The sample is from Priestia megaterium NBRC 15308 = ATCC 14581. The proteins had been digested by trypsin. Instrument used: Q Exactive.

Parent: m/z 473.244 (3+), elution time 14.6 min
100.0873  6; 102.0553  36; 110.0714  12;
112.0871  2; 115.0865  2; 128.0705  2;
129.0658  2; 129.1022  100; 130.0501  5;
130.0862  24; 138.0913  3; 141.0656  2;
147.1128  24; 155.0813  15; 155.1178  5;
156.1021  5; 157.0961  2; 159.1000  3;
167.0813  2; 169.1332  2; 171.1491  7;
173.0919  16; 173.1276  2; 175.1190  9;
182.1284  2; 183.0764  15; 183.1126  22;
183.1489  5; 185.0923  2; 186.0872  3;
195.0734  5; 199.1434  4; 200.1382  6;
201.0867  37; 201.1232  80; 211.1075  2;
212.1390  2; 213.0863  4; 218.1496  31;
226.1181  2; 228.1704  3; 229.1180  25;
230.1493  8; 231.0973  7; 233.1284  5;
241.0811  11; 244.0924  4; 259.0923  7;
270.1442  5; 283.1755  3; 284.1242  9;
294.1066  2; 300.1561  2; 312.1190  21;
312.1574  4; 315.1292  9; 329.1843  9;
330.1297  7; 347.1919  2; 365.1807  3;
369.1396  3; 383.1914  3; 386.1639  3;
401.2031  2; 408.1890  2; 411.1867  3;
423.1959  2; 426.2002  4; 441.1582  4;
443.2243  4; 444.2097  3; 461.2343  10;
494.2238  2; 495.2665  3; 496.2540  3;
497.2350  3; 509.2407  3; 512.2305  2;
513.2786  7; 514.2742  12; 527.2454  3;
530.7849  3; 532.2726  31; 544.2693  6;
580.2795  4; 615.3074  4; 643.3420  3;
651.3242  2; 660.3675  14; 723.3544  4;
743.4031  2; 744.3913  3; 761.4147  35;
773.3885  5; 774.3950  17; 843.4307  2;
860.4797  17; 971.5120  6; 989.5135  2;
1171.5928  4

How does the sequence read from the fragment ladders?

Charge 3+ and m/z 473.244 put the neutral mass of the precursor at 1416.710 Da.

The y-ion series, read from the C-terminus, with a start of 19.018 (water plus a proton):
y1 147.1128: +128.0950 = K
y2 218.1496: +71.0368 = A
y3 347.1919: +129.0423 = E
y4 461.2343: +114.0424 = N
y5 532.2726: +71.0383 = A
y6 660.3675: +128.0949 = K
y7 761.4147: +101.0472 = T
y8 860.4797: +99.0650 = V
Remaining mass between the last y ion and MH+: 557.24 = a stretch of undetermined residues

So far the sequence reads (557.24 Da)VTKANEAK, with masses in place of the unread parts.

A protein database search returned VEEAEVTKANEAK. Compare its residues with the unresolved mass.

Gap 557.24 -> VEEAE (557.233)
The whole peptide comes to 1416.710 Da, against 1416.710 measured.

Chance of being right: 99%
Peak labels: 129.1022 = y(1)-H2O; 201.1232 = a(2); 102.0553 = Imm-E; 761.4147 = y(7); 218.1496 = y(2); 532.2726 = y(5); 229.1180 = b(2); 147.1128 = y(1); 130.0862 = y(1)-NH3; 312.1190 = int(EEA-H2O); 860.4797 = y(8); 660.3675 = y(6); 461.2343 = y(4); 329.1843 = y(3)-H2O; 315.1292 = int(ANE); 330.1297 = int(EEA); 200.1382 = y(2)-H2O; 971.5120 = y(9)-H2O; 1171.5928 = y(11)-H2O; 443.2243 = y(4)-H2O; 643.3420 = y(6)-NH3; 386.1639 = int(ANEA); 411.1867 = b(4)-H2O; 444.2097 = y(4)-NH3; 744.3913 = y(7)-NH3; 530.7849 = y(10)++; 495.2665 = y(9)++; 401.2031 = int(AEVT); 211.1075 = b(2)-H2O; 300.1561 = int(AEV); 743.4031 = y(7)-H2O; 347.1919 = y(3)